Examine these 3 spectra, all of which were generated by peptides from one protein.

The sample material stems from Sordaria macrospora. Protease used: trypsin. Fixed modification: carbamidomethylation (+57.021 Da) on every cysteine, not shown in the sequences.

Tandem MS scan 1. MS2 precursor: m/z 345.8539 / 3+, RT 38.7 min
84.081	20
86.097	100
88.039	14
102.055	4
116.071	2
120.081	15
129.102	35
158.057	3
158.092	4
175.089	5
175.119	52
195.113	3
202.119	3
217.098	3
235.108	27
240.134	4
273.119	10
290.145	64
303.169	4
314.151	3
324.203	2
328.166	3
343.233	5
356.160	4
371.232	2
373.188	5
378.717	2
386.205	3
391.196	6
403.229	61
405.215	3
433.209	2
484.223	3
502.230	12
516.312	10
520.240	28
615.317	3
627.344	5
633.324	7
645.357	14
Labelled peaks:
175.119: y1 +R
290.145: y2 +D
403.229: y3 +L
202.119: y3++
516.312: y4 +I
645.357: y5 +E
391.196: b3 +DFK
520.240: b4 +E
633.324: b5 +I
158.092: y1-NH3
273.119: y2-NH3
386.205: y3-NH3
627.344: y5-H2O
378.717: y6-NH3++
373.188: b3-H2O
502.230: b4-H2O
615.317: b5-H2O
88.039: a1
235.108: a2
405.215: internal-FKE
84.081: imm K-NH3
86.097: imm L/I
102.055: imm E
120.081: imm F
Shortlist:
#1 DFKEILDR - 99%

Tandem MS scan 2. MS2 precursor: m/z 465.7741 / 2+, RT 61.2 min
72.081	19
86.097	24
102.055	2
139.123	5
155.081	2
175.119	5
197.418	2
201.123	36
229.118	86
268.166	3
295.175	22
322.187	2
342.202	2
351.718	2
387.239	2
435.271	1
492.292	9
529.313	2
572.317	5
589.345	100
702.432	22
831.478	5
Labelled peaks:
175.119: y1 +R
322.187: y2 +F
435.271: y3 +L
492.292: y4 +G
589.345: y5 +P
295.175: y5++
702.432: y6 +I
351.718: y6++
831.478: y7 +E
229.118: b2 +VE
342.202: b3 +I
572.317: y5-NH3
201.123: a2
155.081: internal-PG
268.166: internal-IPG
72.081: imm V
86.097: imm L/I
102.055: imm E
Shortlist:
#1 VEIPGLFR - 99%

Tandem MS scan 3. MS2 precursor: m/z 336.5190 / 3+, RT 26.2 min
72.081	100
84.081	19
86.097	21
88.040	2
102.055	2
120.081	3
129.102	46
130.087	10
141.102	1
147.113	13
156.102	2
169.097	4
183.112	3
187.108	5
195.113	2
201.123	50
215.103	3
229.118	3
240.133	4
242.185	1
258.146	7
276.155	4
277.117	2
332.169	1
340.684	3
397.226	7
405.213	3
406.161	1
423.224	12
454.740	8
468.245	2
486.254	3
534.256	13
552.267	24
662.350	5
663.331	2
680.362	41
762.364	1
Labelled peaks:
147.113: y1 +K
276.155: y2 +E
423.224: y3 +F
552.267: y4 +E
680.362: y5 +K
340.684: y5++
397.226: y6++ +I
454.740: y7++ +D
215.103: b2 +VD
129.102: y1-H2O
130.087: y1-NH3
258.146: y2-H2O
405.213: y3-H2O
534.256: y4-H2O
662.350: y5-H2O
663.331: y5-NH3
332.169: y5-NH3++
187.108: a2
201.123: internal-DI-CO
229.118: internal-DI
242.185: internal-IK
277.117: internal-EF
406.161: internal-EFE
486.254: internal-DIKE
72.081: imm V
84.081: imm K-NH3
86.097: imm L/I
88.040: imm D
102.055: imm E
120.081: imm F
Shortlist:
#1 VDIKEFEK - 99%

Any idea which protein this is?
DNA topoisomerase I (SMACR_04614, A0A8S8ZYZ8).

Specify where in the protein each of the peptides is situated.
DFKEILDR (343-350), VDIKEFEK (362-369), VEIPGLFR (425-432).

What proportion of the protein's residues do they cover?
Of the 912 residues in the protein, the peptides cover 24, or 3%.